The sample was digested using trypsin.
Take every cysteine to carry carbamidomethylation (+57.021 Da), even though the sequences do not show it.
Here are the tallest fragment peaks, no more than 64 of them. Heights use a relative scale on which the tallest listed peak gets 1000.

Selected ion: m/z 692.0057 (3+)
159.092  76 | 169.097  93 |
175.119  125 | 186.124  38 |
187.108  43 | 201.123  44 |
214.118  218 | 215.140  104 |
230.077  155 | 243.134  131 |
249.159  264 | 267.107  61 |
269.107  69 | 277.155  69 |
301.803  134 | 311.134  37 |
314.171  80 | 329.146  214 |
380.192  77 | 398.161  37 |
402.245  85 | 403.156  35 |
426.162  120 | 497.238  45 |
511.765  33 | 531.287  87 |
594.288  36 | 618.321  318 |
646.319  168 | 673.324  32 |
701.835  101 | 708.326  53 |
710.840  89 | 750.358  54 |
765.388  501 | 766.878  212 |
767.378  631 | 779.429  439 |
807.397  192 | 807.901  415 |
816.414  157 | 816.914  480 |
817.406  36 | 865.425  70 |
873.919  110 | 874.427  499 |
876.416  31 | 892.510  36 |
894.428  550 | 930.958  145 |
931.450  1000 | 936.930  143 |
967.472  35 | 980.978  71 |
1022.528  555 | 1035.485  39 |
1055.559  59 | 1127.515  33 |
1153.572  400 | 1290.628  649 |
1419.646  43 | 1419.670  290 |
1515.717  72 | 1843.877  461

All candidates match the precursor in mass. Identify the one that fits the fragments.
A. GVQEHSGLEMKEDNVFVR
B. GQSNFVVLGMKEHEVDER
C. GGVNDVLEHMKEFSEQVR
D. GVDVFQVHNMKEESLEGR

C, peptide GGVNDVLEHMKEFSEQVR. Series b and y, matched ions: 1 for A, 2 for B, 16 for C and 3 for D.

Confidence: 0.99
Explained peaks: y10 = 1290.628, y8 = 1022.528, y7 = 894.428, y6 = 765.388, y15-NH3 = 1843.877, y13-NH3^2 = 807.901, y9 = 1153.572, y5 = 618.321, y11 = 1419.670, b3 = 214.118, internal VND = 329.146, y12^2 = 766.878, y13-H2O^2 = 807.397, y13^2 = 816.414, internal ND = 230.077, y15^2 = 930.958, internal LE = 243.134, y1 = 175.119, b5-NH3 = 426.162, y14^2 = 873.919, internal LE-CO = 215.140, y4 = 531.287, y3 = 402.245, internal LEH = 380.192, y12-NH3 = 1515.717, y14-NH3^2 = 865.425, internal HM = 269.107, internal EH = 267.107, a3 = 186.124, b4-NH3 = 311.134, y8^2 = 511.765, y7-H2O = 876.416